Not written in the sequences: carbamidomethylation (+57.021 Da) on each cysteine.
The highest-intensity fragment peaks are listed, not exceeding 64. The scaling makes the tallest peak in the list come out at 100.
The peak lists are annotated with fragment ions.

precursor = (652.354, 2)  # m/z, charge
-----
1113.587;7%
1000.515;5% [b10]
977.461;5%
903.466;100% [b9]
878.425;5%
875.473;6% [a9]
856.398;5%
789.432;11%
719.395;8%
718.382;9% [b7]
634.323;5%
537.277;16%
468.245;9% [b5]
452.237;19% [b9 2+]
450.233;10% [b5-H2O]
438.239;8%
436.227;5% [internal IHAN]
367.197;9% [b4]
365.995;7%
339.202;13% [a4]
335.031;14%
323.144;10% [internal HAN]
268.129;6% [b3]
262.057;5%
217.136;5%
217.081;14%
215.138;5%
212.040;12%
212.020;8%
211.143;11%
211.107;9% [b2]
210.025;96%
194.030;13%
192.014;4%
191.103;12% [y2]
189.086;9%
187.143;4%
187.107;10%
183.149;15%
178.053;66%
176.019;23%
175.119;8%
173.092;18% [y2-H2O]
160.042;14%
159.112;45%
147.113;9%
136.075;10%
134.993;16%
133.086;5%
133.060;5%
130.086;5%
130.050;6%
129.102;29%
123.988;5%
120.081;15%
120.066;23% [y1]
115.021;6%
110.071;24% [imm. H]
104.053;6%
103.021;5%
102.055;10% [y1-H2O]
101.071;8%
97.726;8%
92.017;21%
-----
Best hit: IN[-17.0265]GVTIHANPLAT (70%)
Precursor neutral mass: 1302.693 Da

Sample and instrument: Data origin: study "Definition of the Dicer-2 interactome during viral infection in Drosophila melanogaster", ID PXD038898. Sample species: Drosophila melanogaster. The sample: material: whole adult flies; extract: anti-GFP immunoprecipitate. The protease used was trypsin. The mass spectrometer was Q Exactive.